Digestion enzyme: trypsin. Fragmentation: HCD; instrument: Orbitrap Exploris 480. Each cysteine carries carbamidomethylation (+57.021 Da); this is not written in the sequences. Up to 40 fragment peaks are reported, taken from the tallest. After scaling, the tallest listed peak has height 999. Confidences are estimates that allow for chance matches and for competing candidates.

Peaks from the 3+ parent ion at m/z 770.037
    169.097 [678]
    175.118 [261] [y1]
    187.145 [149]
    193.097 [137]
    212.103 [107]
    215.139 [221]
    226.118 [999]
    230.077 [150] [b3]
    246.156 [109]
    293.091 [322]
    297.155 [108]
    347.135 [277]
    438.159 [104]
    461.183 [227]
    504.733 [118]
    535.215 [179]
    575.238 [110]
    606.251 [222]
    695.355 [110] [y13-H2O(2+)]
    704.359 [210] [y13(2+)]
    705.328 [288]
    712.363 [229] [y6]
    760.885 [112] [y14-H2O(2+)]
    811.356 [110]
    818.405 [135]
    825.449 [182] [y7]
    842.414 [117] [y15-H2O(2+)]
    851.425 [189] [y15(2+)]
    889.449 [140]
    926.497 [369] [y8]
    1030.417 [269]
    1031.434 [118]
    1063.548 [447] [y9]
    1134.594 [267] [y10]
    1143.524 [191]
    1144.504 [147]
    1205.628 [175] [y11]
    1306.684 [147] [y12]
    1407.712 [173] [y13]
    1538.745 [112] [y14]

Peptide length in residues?
Number of residues: 21.

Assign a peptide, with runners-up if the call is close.
GDGYTLYMTTAAHTISSSLYR
Estimated probability: 99%

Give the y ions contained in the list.
y1, y6, y7, y8, y9, y10, y11, y12, y13, y14 and y15.

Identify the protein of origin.
Extra-cytoplasmic solute receptor (bug, Q1LEX8), residues 91 to 111.

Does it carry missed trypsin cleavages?
Zero.

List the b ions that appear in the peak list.
b3.